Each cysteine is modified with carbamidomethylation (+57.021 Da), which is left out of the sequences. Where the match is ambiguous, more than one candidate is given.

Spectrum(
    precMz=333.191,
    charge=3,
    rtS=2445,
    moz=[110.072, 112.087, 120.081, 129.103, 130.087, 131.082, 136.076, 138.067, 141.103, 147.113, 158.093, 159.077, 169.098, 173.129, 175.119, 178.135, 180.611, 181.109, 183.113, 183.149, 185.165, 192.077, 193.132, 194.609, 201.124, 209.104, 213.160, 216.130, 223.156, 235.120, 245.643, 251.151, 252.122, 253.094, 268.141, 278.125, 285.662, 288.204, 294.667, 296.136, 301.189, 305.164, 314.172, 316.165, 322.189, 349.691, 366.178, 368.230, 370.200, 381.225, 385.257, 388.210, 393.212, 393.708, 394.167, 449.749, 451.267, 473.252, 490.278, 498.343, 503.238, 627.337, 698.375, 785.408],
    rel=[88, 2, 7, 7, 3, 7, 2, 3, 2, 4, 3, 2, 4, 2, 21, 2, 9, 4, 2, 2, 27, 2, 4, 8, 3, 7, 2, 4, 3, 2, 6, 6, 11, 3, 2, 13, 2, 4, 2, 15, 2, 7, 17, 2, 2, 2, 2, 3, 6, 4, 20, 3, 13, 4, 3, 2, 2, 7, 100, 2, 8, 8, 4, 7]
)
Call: VISAHPAFR (confidence 0.99)
Mods: none | Formula: C46H72N14O11 | Monoisotopic mass: 996.5505 Da | Intensity explained: 74% | Order taken from the database: P6-A7
Fragment assignments: 110.072 [H immonium]; 112.087 [R-NH3 immonium]; 120.081 [F immonium]; 131.082 [internal SA-CO]; 141.103 [internal PA-CO]; 158.093 [y1-NH3+]; 159.077 [internal SA]; 169.098 [internal PA]; 173.129 [internal IS-CO]; 175.119 [y1+]; 181.109 [internal AH-CO]; 183.113 [internal IS-H2O]; 185.165 [a2+]; 201.124 [internal IS]; 209.104 [internal AH]; 213.160 [b2+]; 235.120 [internal HP]; 245.643 [y4++]; 278.125 [internal SAH-H2O]; 296.136 [internal SAH]; 305.164 [y2-NH3+]; 314.172 [y5++]; 316.165 [internal PAF]; 322.189 [y2+]; 349.691 [y6++]; 393.212 [y7++]; 449.749 [y8++]; 473.252 [y4-NH3+]; 490.278 [y4+]; 627.337 [y5+]; 698.375 [y6+]; 785.408 [y7+]

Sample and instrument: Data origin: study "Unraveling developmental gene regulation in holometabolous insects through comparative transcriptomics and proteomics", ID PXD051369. This one is from Bombyx mori. Sample conditions: material: whole animal; time: pupa, day 3 post-pupation; stage: pupa. Protein cleavage by trypsin. Mass spectrometer Orbitrap Exploris 480, fragmentation HCD.